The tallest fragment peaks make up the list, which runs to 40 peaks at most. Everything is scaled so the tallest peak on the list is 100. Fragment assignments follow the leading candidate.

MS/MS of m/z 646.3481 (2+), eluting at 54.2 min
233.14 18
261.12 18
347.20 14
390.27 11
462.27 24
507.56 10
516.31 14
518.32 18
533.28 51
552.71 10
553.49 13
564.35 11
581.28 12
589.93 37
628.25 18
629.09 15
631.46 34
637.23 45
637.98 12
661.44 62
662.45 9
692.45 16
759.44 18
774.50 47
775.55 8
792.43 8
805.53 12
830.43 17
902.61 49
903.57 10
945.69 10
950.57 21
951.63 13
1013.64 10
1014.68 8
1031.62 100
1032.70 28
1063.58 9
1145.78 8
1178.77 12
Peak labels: 347.20: y3 | 462.27: y4 | 533.28: y5 | 661.44: y6 | 774.50: y7 | 902.61: y8 | 1031.62: y9 | 1178.77: y10 | 589.93: y10^2 | 261.12: b2 | 390.27: b3 | 518.32: b4 | 631.46: b5 | 759.44: b6 | 830.43: b7 | 945.69: b8 | 1145.78: b10 | 1013.64: y9-H2O | 233.14: a2 | 516.31: y9^2 or y5-NH3 | 637.23: precursor-H2O^2 | 662.45: y6 13C | 775.55: y7 13C | 903.57: y8 13C | 1014.68: y9-H2O 13C
Candidate sequences: {"IFEQLQADSLK": 0.99}
Precursor mass error: -0.2 ppm | Explained intensity: 76% | Cleavages seen: 9 of 10 | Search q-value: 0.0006 | Source protein: ABC-type glycerol-3-phosphate transport system, substrate-binding protein (SAMN02745229_03482, A0A1M6DAI9) | Residues: 132-142 | Order taken from the database: S9-L10

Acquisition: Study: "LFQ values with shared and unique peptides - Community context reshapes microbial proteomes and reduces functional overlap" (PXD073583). Recorded for this sample: medium: YCFA medium. Protease used: trypsin. Fragmentation method: CID. Low-resolution MS/MS; allow 0.5 m/z on fragment masses.